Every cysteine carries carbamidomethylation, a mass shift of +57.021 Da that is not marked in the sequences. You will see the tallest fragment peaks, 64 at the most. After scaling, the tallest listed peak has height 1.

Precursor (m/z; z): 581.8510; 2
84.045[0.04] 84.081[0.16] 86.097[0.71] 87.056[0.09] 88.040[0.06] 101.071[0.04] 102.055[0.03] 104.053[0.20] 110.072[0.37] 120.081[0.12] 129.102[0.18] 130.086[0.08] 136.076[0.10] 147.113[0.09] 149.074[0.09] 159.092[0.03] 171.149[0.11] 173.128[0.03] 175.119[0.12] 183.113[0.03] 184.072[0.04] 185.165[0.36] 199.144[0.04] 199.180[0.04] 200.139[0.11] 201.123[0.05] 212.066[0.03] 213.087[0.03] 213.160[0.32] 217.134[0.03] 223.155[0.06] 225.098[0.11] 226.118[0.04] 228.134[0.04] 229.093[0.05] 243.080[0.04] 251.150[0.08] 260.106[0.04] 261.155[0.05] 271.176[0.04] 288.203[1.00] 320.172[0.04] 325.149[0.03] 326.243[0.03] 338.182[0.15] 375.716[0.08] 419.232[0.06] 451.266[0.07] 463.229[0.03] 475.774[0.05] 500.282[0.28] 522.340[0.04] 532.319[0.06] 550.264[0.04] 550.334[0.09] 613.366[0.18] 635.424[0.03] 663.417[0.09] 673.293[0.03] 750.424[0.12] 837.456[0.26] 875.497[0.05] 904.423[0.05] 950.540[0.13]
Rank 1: VLISHLPDLR
Estimated confidence: secure
Other possibilities: -
Elemental formula: C53H91N15O14 | Monoisotopic mass: 1161.6870 Da | Precursor mass error: +0.4 ppm | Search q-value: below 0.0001 | From protein: phosphoenolpyruvate carboxykinase (GTP) (pck2, A0A8C4DW15) | Location: 247-256 | Protein's organism: Dicentrarchus labrax | Precursor neutral mass: 1161.687 Da | Order not shown by the fragments: P7-D8
Fragment assignments: 288.203: y2+ | 86.097: imm L/I | 110.072: imm H | 185.165: a2+ | 213.160: b2+ | 500.282: y4+ | 837.456: y7+ | 613.366: y5+ | 338.182: ISH internal | 950.540: y8+ | 175.119: y1+ | 750.424: y6+ | 225.098: SH internal | 663.417: b6+ | 550.334: b5+ | 251.150: HL internal | 375.716: y6++ | 451.266: LISH internal | 88.040: imm D | 532.319: y9++ | 419.232: y7++ | 223.155: HL-CO internal | 201.123: IS internal | 475.774: y8++ | 875.497: b8+ | 522.340: a5+ | 320.172: ISH-H2O internal | 271.176: y2-NH3+ | 183.113: IS-H2O internal | 173.128: IS-CO internal | 213.087: PD internal | 635.424: a6+ | 326.243: b3+ | 463.229: HLPD internal

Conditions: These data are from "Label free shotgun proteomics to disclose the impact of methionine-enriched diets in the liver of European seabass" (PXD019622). Species sampled: Dicentrarchus labrax. Recorded for this sample: material: liver; time: 85 days of feeding. Peptides were produced with trypsin as the protease. The instrument was Q Exactive.